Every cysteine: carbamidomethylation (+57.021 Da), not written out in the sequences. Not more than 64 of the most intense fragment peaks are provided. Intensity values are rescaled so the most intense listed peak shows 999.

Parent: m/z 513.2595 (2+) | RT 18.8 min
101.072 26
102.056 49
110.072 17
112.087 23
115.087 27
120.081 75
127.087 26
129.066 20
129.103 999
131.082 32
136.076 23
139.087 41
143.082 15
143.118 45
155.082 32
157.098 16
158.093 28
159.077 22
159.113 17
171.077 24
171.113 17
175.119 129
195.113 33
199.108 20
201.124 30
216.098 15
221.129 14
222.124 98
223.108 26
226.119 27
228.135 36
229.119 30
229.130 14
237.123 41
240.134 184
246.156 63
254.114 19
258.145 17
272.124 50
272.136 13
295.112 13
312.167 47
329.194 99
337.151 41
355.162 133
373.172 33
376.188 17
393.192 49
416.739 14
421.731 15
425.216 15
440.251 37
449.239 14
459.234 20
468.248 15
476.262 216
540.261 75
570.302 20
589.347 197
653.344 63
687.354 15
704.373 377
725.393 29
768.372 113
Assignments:
102.056	a1
112.087	imm(R-NH3)
120.081	imm(F)
158.093	y1-NH3
175.119	y1
229.130	y2-NH3
240.134	b2-H2O
246.156	y2
258.145	b2
329.194	y3-CH4SO
355.162	b3-H2O
373.172	b3
376.188	DLF internal
393.192	y3
468.248	b4-H2O
476.262	y4-CH4SO
540.261	y4
589.347	y5-CH4SO
653.344	y5
704.373	y6-CH4SO
768.372	y6
First choice: EKDLFM(ox)AR
Match probability: 99%
Formula: C44H72N12O14S
Theoretical neutral mass: 1024.5012 Da
Bonds covered: 6 of 7
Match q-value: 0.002
Neutral mass: 1024.504 Da
Residues the ladder does not order: E1-K2

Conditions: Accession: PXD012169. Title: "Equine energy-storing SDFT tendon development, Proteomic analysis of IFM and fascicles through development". Sample from Equus caballus. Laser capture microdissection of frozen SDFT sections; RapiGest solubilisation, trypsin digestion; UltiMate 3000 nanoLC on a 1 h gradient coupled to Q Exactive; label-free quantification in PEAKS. Experimental condition: material: superficial digital flexor tendon fascicles; time: foetus (6-9 months gestation). The enzyme used for digestion was trypsin. MS instrument: Q Exactive.